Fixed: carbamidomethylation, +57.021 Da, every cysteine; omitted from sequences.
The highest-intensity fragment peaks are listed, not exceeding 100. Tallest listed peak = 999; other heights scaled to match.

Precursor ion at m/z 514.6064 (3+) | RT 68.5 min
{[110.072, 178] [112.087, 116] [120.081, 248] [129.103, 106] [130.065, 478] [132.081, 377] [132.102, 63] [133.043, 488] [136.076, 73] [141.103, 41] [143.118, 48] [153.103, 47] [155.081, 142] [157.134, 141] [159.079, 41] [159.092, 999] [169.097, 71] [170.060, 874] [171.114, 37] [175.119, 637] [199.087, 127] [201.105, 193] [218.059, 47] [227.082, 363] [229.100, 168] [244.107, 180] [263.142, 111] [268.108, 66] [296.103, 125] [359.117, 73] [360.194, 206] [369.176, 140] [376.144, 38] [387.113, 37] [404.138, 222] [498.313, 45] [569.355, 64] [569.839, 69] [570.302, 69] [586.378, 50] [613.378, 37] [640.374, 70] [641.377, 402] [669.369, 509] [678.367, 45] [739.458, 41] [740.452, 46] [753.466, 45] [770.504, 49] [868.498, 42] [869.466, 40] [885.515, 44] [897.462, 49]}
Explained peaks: y1 +R at 175.119, y5 at 586.378, y7 +AL at 770.504, y8 +D at 885.515, y11++ +PGV at 569.839, y13++ +GC at 678.367, b2 +WG at 244.107, b3 +C at 404.138, y4-NH3 at 498.313, y5-NH3 at 569.355, y7-NH3 at 753.466, y8-NH3 at 868.498, y13-H2O++ at 669.369, a3 at 376.144, int. PGVD at 369.176, R-NH3 immonium at 112.087, C(cam) immonium at 133.043, W immonium at 159.092
What it could be:
#1 WGCPGVDALAALRR [0.99]
PTMs: only the fixed ones
Monoisotopic mass: 1540.7933 Da
Matched intensity: 42%
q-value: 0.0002
Observed mass: 1540.797 Da
Residues the ladder does not order: P4-V6, A8-L9, A10-R13

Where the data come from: Origin (species): Microbacterium sp. Sample conditions: strain: HG3. Proteolysis: trypsin. Run on Q Exactive HF.